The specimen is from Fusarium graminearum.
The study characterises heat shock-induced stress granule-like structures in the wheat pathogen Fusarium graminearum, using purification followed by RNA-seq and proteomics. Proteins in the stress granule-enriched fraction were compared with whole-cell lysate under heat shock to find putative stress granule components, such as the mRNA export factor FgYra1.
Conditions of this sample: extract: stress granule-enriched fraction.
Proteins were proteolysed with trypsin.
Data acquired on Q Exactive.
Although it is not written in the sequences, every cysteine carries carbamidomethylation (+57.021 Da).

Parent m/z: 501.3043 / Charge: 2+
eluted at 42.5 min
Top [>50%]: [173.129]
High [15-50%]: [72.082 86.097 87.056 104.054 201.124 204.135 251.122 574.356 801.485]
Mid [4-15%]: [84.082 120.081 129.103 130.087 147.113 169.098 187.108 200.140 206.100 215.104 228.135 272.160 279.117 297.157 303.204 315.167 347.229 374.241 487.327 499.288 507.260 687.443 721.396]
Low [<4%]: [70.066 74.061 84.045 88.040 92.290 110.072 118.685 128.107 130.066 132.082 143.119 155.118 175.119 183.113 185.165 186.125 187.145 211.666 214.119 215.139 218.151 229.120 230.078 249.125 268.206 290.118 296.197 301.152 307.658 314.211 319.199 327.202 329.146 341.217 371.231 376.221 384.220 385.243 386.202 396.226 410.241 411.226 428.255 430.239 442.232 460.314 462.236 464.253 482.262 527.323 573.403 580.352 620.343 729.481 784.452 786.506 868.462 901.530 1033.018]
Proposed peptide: SLNLSIAVGK 99%
Modified residues: none; Precursor error: +2.3 ppm; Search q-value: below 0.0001; Source protein: NAD-dependent epimerase/dehydratase domain-containing protein (FUG_LOCUS257649, A0A2H3FTY9); Order not fixed by the main ion series: S1-L2
Identified fragments: 72.082 is V immonium, 84.082 is K-NH3 immonium, 86.097 is L/I immonium, 87.056 is N immonium, 129.103 is y1-H2O+, 130.087 is y1-NH3+, 147.113 is y1+, 173.129 is a2+, 183.113 is b2-H2O+, 186.125 is y2-H2O+, 187.108 is y2-NH3+, 200.140 is int LN-CO, 201.124 is b2+, 204.135 is y2+, 228.135 is int LN, 272.160 is int SIA, 296.197 is int LSI-H2O, 297.157 is b3-H2O+, 303.204 is y3+, 314.211 is int LSI, 315.167 is b3+, 341.217 is int LNL, 371.231 is int SIAV, 374.241 is y4+, 385.243 is int LSIA, 410.241 is b4-H2O+, 411.226 is b4-NH3+, 428.255 is b4+, 487.327 is y5+, 574.356 is y6+, 687.443 is y7+, 784.452 is y8-NH3+, 801.485 is y8+
Probable second peptide in the scan: MFTIMGTAK (2+, m/z 500.25): 218.151 is y2+, 279.117 is b2+, 319.199 is y3+, 376.221 is y4+, 507.260 is y5+, 620.343 is y6+, 721.396 is y7+, 868.462 is y8+